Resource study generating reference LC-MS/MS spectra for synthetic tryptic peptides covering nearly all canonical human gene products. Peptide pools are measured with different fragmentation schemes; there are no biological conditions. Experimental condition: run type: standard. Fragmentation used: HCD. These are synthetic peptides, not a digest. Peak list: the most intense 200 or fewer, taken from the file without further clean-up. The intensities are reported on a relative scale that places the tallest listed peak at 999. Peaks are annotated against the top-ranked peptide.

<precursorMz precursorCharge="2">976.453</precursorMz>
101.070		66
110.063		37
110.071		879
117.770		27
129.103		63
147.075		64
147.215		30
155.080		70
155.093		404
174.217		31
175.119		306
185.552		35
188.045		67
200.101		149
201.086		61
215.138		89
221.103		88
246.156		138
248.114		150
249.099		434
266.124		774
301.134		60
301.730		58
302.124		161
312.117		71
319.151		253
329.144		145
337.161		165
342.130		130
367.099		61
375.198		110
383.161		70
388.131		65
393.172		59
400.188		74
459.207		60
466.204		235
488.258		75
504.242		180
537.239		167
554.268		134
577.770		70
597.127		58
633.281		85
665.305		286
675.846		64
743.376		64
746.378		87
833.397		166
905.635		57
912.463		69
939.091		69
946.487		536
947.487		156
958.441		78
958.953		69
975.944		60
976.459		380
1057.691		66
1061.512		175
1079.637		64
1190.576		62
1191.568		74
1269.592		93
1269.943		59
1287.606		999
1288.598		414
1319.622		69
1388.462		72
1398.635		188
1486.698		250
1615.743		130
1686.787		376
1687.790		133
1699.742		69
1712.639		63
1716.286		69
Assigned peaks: 175.119 -> y1 | 246.156 -> y2 | 375.198 -> y3 | 504.242 -> y4 | 633.281 -> y5 | 833.397 -> y7 | 946.487 -> y8 | 1061.512 -> y9 | 1287.606 -> y11 | 1486.698 -> y13 | 1615.743 -> y14 | 1686.787 -> y15 | 266.124 -> b2 | 337.161 -> b3 | 466.204 -> b4 | 537.239 -> b5 | 665.305 -> b6 | 1319.622 -> b12 | 1269.592 -> y11-H2O | 1398.635 -> y12-NH3 | 248.114 -> b2-H2O | 249.099 -> b2-NH3 | 319.151 -> b3-H2O | 200.101 -> internal-QA | 201.086 -> internal-AE | 329.144 -> internal-QAE | 342.130 -> internal-PED | 388.131 -> internal-EEE | 459.207 -> internal-SLEE | 101.070 -> Q immonium | 110.071 -> H immonium | 947.487 -> y8 13C | 1687.790 -> y15 13C
Putative IDs: {"HQAEAQPEDLSLEEEAR": "99%"}
Modified residues: none | Monoisotopic mass: 1950.8919 Da | Bonds covered: 13 of 16 | Order not shown by the fragments: H1-Q2, P7-E8, S11-L12